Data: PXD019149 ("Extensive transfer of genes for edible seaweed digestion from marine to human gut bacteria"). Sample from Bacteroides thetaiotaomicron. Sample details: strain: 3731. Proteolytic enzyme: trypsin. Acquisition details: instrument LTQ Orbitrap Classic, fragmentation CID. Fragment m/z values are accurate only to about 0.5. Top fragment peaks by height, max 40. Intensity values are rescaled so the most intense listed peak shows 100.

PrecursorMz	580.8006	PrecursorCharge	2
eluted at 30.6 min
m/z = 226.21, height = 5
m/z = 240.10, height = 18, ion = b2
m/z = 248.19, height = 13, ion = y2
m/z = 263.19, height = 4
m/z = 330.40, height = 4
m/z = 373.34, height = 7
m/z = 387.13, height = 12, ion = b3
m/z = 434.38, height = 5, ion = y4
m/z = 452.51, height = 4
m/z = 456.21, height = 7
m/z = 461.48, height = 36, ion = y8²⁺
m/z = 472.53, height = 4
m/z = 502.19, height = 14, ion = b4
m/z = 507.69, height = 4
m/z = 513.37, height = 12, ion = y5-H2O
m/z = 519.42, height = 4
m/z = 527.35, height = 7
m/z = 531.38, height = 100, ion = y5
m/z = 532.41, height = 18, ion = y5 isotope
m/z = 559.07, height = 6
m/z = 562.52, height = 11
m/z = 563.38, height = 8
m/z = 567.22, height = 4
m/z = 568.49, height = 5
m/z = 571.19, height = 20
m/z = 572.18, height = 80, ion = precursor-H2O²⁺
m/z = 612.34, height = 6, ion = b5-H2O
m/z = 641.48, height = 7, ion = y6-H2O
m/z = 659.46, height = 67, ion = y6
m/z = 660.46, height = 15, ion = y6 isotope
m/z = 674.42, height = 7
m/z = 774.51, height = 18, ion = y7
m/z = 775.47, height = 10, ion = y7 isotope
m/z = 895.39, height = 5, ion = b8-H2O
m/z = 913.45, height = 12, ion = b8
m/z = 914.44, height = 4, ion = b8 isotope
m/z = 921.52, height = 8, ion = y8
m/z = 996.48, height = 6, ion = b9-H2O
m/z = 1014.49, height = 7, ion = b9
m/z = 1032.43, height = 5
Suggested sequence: (pyro)-QQFDKPSVTK (prob. 99%)
Molecular formula: C52H81N13O17
Mass error: -0.6 ppm
Bonds covered: 7 of 9
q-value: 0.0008
Precursor neutral mass: 1159.587 Da